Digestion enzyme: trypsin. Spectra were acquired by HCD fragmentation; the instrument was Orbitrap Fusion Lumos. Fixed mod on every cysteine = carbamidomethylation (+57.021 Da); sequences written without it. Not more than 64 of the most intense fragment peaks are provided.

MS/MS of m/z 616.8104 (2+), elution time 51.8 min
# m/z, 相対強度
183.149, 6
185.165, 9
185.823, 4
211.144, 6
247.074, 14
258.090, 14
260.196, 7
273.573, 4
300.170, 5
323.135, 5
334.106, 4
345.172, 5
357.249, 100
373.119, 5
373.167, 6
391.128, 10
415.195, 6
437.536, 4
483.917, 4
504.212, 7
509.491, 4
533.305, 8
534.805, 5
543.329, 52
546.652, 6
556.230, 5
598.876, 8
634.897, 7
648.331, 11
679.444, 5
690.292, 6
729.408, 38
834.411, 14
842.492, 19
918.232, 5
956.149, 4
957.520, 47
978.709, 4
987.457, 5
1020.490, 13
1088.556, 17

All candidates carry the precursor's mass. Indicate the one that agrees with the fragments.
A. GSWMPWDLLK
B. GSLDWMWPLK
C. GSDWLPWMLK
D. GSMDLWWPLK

Choice D, GSMDLWWPLK.

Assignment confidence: near certain
Ions assigned: [(357.249, "y3"), (543.329, "y4"), (957.520, "y7"), (729.408, "y5"), (842.492, "y6"), (1088.556, "y8"), (258.090, "b3-H2O"), (247.074, "int MD"), (391.128, "b4"), (504.212, "b5"), (260.196, "y2"), (690.292, "b6"), (415.195, "int DLW"), (183.149, "int PL-CO"), (373.167, "int WW"), (211.144, "int PL"), (300.170, "int LW"), (373.119, "b4-H2O"), (345.172, "int WW-CO"), (334.106, "int SMD")]
Likely also present: VLWWDTGLSR (2+), giving y5 533.305, y6 648.331, y7 834.411, y8 1020.490